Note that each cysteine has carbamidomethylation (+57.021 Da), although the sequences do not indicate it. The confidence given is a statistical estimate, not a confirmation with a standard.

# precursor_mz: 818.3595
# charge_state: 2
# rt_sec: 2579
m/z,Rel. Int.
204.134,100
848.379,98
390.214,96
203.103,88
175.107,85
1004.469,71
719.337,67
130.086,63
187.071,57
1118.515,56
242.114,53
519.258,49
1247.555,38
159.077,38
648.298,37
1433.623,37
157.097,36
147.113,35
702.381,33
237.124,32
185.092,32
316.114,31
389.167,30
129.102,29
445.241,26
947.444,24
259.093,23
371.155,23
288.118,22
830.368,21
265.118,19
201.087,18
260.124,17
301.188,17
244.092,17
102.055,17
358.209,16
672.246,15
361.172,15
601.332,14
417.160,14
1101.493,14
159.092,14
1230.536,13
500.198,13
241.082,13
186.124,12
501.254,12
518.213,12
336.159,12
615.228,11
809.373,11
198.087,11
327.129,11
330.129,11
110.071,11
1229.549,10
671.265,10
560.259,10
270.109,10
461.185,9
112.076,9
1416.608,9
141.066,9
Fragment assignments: immonium E (102.055), y1-H2O (129.102), y1-NH3 (130.086), int TG-H2O (141.066), y1 (147.113), int GV (157.097), int TG (159.077), immonium W (159.092), a2 (175.107), b2-H2O (185.092), y2-H2O (186.124), int GE (187.071), int EA (201.087), b2 (203.103), y2 (204.134), int EE-H2O (241.082), b3-H2O (242.114), int EN (244.092), int EE (259.093), b3 (260.124), int TGE-H2O (270.109), int TGE (288.118), int GEE (316.114), int EAE (330.129), a4 (361.172), b4-H2O (371.155), b4 (389.167), y3 (390.214), int TGEE (417.160), b5-H2O (500.198), b5 (518.213), y4 (519.258), b6-NH3 (615.228), y5 (648.298), b7-H2O (671.265), b7-NH3 (672.246), y6 (719.337), y7-H2O (830.368), y7 (848.379), y8 (947.444), y9 (1004.469), y10-NH3 (1101.493), y10 (1118.515), y11-H2O (1229.549), y11-NH3 (1230.536), y11 (1247.555), y13 (1433.623)
Peptide call: TTGEENGVEAEEWGK (prob. 99%)
Modifications: none | Molecular formula: C68H102N18O29 | Calculated monoisotopic mass: 1634.7060 Da | Precursor mass error: -1.0 ppm | Explained intensity: 86% | Cleavages seen: 13 of 14 | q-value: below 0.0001

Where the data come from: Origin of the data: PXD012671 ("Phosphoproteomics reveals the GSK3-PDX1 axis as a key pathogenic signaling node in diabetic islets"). Species listed for the study: Homo sapiens and Mus musculus. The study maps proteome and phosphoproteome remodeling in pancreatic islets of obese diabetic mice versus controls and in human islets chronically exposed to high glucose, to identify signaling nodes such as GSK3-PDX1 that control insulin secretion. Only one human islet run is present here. The sample: material: pancreatic islets. Cleavage enzyme: trypsin. Acquired on Q Exactive with HCD.